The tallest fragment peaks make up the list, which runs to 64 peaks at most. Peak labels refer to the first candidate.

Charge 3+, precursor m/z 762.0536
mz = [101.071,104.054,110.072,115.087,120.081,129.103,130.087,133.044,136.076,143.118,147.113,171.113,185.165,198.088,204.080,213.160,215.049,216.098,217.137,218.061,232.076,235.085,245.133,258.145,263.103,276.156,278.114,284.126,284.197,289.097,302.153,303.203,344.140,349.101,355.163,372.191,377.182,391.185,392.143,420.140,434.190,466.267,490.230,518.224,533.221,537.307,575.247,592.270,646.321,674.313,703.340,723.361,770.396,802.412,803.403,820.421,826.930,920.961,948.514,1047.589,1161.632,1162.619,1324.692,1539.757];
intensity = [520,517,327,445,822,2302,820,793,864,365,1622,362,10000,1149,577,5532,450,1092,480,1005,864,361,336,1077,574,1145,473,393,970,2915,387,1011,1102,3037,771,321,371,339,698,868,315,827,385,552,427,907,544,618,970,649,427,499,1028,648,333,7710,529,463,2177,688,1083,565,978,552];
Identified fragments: {"147.113": "y1", "303.203": "y3", "466.267": "y4", "537.307": "y5", "723.361": "y7", "820.421": "y8", "948.514": "y9", "1047.589": "y10", "1161.632": "y11", "1324.692": "y12", "770.396": "y14++", "826.930": "y15++", "920.961": "y17++", "213.160": "b2", "284.197": "b3", "129.103": "y1-H2O", "130.087": "y1-NH3", "802.412": "y8-H2O", "803.403": "y8-NH3", "185.165": "a2", "143.118": "internal VA-CO", "171.113": "internal VA", "198.088": "internal SQ-H2O", "204.080": "internal AC[+57.0215]-CO", "216.098": "internal SQ", "217.137": "internal MI-CO", "218.061": "internal C[+57.0215]G", "232.076": "internal AC[+57.0215]", "245.133": "internal MI", "278.114": "internal YN", "284.126": "internal PGE", "289.097": "internal AC[+57.0215]G", "302.153": "internal GMI", "349.101": "internal C[+57.0215]GM", "355.163": "internal PGEA", "377.182": "internal YNV", "420.140": "internal AC[+57.0215]GM", "518.224": "internal PGEAY", "575.247": "internal PGEAYG", "101.071": "imm. Q", "104.054": "imm. M", "133.044": "imm. C(cam)", "136.076": "imm. Y"}
Assignment: IVAC[+57.0215]GMISQYNVKPGEAYGVK (near certain, 99%)
Elemental formula: C101H162N26O30S2
Calculated monoisotopic mass: 2283.1392 Da
Mass error: -0.1 ppm
From protein: Dehydrogenase FUB6 (mig-4, Q7S2T5)
Precursor neutral mass: 2283.139 Da
Order taken from the database: I1-V2, G5-M6, S8-Q9, G15-E16, G19-V20

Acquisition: organism=Neurospora crassa. Cleavage enzyme: trypsin. Tandem mass spectra were obtained on Q Exactive.